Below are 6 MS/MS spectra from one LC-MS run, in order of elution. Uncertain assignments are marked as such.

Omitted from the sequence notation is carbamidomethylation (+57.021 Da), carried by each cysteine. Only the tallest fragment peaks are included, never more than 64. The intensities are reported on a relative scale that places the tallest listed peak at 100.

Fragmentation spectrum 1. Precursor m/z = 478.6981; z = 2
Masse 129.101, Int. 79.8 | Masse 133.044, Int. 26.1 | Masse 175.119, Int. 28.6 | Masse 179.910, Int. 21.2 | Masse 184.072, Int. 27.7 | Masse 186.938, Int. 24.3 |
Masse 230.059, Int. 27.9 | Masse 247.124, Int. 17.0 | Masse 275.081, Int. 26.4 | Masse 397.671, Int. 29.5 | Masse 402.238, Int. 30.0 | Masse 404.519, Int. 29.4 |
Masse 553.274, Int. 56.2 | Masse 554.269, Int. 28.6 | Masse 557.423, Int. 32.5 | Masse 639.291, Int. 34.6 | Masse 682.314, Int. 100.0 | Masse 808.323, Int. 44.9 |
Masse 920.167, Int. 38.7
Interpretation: CNEGYTGR 75% / something unlisted 25%
What each peak is: 175.119 is y(1), 553.274 is y(5), 682.314 is y(6), 275.081 is b(2), 133.044 is a(1)

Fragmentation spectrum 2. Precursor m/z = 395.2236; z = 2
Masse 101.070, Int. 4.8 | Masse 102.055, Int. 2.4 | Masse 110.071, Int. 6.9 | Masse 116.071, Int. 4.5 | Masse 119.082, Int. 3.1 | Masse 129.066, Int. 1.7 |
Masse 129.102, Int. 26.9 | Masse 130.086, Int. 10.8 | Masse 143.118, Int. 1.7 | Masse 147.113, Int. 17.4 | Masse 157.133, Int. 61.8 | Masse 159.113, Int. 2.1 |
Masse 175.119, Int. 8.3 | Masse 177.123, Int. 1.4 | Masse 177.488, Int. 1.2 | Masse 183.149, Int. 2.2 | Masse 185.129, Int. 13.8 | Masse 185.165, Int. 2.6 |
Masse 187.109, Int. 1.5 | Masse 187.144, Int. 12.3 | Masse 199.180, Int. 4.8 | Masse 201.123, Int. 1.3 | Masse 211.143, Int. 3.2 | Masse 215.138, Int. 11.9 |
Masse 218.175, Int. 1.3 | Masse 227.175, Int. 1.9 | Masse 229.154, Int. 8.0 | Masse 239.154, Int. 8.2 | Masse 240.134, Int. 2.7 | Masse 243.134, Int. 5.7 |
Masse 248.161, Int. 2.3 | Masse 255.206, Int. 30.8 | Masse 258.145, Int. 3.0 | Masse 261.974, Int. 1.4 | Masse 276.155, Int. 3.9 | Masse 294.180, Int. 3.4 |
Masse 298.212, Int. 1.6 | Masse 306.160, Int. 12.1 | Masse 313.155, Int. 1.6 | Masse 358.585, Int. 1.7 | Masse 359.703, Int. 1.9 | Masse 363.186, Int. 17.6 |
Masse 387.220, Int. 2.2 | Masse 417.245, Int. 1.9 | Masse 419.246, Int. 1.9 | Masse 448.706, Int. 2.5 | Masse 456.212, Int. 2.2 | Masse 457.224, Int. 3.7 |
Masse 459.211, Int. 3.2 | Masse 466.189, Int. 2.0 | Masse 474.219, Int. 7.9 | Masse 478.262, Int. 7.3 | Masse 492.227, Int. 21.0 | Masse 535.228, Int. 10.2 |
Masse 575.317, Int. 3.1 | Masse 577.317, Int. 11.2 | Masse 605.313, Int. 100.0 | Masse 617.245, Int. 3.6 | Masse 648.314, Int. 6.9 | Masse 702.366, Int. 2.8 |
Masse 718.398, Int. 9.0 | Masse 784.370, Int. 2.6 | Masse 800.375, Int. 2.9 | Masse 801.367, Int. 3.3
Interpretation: ALLESEK 90%
Intensity explained: 62% | Order not shown by the fragments: none
What each peak is: 147.113 is y(1), 276.155 is y(2), 363.186 is y(3), 492.227 is y(4), 605.313 is y(5), 718.398 is y(6), 359.703 is y(6)^2+, 185.129 is b(2), 298.212 is b(3), 129.102 is y(1)-H2O, 130.086 is y(1)-NH3, 258.145 is y(2)-H2O, 474.219 is y(4)-H2O, 157.133 is a(2), 199.180 is int. LL-CO, 215.138 is int. LE-CO, 227.175 is int. LL, 243.134 is int. LE, 459.211 is int. LESE, 102.055 is imm. E

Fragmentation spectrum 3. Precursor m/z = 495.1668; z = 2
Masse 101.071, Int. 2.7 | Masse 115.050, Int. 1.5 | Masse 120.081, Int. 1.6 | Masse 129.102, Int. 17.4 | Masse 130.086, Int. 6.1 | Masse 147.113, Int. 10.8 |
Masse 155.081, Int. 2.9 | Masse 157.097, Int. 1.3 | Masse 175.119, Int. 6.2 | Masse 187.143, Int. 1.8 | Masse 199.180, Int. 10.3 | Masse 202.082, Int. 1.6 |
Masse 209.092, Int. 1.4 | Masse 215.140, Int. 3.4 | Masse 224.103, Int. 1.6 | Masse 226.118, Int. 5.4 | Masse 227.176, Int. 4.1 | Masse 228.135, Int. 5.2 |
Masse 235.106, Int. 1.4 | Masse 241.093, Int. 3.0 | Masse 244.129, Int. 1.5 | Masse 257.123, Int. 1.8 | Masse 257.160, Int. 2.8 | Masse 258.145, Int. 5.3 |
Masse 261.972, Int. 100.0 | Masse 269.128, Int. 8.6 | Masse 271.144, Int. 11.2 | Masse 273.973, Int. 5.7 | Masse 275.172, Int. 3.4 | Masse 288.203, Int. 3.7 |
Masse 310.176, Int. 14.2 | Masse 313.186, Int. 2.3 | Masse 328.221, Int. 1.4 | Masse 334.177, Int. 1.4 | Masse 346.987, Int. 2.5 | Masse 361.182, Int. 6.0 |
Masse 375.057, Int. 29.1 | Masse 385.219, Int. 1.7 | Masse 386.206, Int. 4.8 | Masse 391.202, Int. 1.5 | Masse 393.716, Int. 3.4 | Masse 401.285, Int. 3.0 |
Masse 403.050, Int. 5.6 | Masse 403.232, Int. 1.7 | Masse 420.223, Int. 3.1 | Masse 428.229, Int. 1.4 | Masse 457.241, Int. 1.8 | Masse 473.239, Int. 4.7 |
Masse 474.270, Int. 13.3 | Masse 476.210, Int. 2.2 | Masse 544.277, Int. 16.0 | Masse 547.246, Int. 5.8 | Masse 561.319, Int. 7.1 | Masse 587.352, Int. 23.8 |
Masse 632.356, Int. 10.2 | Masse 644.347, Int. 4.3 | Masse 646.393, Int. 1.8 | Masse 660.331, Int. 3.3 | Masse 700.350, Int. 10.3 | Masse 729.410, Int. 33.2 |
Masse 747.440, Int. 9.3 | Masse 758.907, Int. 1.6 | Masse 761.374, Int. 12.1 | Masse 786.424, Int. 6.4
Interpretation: none found
Several fragments fit a peptide of similar m/z: GGSGPACLLR, charge 2, m/z 494.25; its peaks: 115.050 is b(2), 175.119 is y(1), 202.082 is b(3), 288.203 is y(2), 401.285 is y(3), 561.319 is y(4), 632.356 is y(5), 729.410 is y(6), 786.424 is y(7)

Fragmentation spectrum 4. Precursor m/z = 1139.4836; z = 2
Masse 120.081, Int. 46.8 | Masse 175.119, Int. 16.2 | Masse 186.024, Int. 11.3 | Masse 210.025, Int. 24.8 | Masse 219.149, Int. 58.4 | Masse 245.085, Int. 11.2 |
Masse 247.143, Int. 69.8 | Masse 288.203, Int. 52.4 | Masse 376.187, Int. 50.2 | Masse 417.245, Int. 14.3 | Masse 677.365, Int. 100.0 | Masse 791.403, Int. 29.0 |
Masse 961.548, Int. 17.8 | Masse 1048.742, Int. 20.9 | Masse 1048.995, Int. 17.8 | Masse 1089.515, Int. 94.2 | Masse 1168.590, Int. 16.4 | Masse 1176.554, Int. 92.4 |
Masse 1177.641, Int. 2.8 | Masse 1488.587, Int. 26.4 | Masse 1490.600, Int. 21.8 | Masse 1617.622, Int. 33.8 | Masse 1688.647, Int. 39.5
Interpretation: no reliable match

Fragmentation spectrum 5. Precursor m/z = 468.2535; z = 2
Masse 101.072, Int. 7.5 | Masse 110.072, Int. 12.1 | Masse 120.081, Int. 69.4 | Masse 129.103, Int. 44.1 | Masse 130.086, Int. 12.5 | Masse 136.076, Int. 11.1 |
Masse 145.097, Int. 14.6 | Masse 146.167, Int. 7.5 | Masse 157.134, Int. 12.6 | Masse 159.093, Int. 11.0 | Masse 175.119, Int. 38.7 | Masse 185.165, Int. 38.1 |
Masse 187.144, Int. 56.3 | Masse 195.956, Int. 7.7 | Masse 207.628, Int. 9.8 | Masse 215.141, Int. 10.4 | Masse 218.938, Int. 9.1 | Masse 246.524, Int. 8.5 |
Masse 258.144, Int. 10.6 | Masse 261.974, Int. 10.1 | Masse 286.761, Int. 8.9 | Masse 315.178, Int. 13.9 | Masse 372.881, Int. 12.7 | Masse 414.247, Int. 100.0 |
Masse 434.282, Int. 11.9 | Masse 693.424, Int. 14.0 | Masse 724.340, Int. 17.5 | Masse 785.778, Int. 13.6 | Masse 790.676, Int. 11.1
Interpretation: none found

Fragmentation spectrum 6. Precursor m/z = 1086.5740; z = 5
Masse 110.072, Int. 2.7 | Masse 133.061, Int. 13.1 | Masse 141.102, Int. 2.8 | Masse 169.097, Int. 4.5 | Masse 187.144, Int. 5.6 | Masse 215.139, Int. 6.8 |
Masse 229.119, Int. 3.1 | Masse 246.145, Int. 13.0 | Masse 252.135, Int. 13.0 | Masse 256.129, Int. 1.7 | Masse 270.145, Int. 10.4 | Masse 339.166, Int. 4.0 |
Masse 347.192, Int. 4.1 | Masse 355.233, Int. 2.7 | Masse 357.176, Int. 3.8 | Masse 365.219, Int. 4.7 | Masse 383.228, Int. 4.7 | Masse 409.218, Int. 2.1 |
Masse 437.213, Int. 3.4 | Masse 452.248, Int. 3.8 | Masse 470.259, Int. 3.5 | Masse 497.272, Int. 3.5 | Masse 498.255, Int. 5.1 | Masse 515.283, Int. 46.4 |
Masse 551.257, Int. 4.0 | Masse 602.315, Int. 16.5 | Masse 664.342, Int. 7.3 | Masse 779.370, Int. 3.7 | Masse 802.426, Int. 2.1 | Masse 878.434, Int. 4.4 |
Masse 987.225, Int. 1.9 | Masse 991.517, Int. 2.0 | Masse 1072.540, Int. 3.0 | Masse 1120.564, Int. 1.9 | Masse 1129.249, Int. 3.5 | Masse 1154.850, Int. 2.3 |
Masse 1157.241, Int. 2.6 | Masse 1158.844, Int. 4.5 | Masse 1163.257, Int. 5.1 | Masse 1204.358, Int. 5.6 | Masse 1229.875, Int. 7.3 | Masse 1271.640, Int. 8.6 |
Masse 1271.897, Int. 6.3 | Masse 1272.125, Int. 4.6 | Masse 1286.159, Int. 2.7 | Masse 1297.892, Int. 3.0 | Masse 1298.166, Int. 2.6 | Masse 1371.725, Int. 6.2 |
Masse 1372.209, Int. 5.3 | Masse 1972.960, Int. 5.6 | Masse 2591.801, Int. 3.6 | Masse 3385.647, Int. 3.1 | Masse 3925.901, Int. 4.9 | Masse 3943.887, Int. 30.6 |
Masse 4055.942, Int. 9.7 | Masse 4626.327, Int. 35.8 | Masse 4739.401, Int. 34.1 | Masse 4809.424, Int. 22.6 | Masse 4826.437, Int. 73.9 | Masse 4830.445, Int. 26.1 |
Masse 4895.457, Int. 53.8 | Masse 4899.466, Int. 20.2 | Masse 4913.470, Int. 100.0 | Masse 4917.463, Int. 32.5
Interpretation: no peptide assigned

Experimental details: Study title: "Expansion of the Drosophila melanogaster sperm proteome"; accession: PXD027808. Sample origin: Drosophila melanogaster. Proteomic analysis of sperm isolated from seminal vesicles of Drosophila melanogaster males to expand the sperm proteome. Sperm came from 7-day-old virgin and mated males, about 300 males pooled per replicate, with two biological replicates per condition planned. Sample conditions: strain: w1118; material: sperm from seminal vesicles; time: 7 days old; medium: cornmeal medium. The digestion used trypsin. The peptides were measured on Q Exactive.